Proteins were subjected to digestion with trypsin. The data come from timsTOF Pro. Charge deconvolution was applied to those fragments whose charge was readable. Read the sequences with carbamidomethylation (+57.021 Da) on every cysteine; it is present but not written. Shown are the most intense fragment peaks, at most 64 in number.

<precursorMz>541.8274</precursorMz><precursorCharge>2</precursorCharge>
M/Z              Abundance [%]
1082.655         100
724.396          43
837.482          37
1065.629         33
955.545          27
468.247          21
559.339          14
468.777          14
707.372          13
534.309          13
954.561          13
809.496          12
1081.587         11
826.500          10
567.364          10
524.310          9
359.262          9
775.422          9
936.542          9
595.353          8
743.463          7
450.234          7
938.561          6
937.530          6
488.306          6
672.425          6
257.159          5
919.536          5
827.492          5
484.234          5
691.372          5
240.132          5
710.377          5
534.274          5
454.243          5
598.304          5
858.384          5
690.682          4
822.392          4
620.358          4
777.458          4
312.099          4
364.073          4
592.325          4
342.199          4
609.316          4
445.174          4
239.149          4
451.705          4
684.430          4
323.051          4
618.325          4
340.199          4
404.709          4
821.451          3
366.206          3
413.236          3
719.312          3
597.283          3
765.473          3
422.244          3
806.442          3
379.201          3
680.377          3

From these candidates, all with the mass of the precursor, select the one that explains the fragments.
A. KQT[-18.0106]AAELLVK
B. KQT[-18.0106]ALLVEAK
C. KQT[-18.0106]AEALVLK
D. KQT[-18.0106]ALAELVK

D; KQT[-18.0106]ALAELVK. Matched b and y ion counts: 11 for A, 10 for B, 10 for C and 14 for D.

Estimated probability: 90%
Annotated peaks: b2-H2O 239.149 | b2-NH3 240.132 | b2 257.159 | b3 340.199 | int ELV 342.199 | y3 359.262 | int AELV 413.236 | b9^2 468.777 | y4 488.306 | y5 559.339 | b6 595.353 | y6 672.425 | b7-NH3 707.372 | b7 724.396 | y7 743.463 | y8 826.500 | b8 837.482 | b9 936.542 | y9-NH3 937.530 | y9 954.561 | parent 1082.655